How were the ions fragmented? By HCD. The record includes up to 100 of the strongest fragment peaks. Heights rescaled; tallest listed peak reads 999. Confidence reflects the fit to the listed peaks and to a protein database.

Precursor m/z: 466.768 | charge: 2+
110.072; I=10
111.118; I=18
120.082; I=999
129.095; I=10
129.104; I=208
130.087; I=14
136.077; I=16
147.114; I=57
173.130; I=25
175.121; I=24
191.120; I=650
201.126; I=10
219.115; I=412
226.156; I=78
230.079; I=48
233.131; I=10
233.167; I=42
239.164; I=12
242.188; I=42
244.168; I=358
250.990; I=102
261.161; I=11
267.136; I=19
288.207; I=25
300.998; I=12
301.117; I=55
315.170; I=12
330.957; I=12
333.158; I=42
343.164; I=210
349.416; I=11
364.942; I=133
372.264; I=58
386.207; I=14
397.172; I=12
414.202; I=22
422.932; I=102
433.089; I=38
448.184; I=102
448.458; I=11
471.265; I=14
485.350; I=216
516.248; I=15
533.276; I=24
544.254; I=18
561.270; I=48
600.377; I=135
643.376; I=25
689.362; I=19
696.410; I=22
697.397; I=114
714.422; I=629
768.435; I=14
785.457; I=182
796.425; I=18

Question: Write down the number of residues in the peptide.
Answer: Peptide length = 8 residues.

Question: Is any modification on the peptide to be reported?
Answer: No modification to report.

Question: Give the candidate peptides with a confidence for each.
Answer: FANDLKPK [0.99]

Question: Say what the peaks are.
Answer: 120.082 is imm(F); 129.104 is y_1-H2O+; 130.087 is y_1-NH3+; 147.114 is y_1+; 191.120 is a_2+; 219.115 is b_2+; 226.156 is y_2-H2O+; 230.079 is internal-ND; 242.188 is internal-LK; 244.168 is y_2+; 301.117 is internal-AND; 333.158 is b_3+; 343.164 is internal-NDL; 372.264 is y_3+; 414.202 is internal-ANDL; 448.184 is b_4+; 485.350 is y_4+; 533.276 is a_5+; 561.270 is b_5+; 600.377 is y_5+; 689.362 is b_6+; 696.410 is y_6-H2O+; 697.397 is y_6-NH3+; 714.422 is y_6+; 768.435 is y_7-NH3+; 785.457 is y_7+

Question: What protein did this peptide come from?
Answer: Inhibitor of nuclear factor kappa-B kinase-interacting protein (IKBIP, Q70UQ0), residues 276 to 283.

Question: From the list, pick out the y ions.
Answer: y1, y2, y3, y4, y5, y6 and y7.

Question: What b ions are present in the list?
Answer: b2, b3, b4, b5 and b6.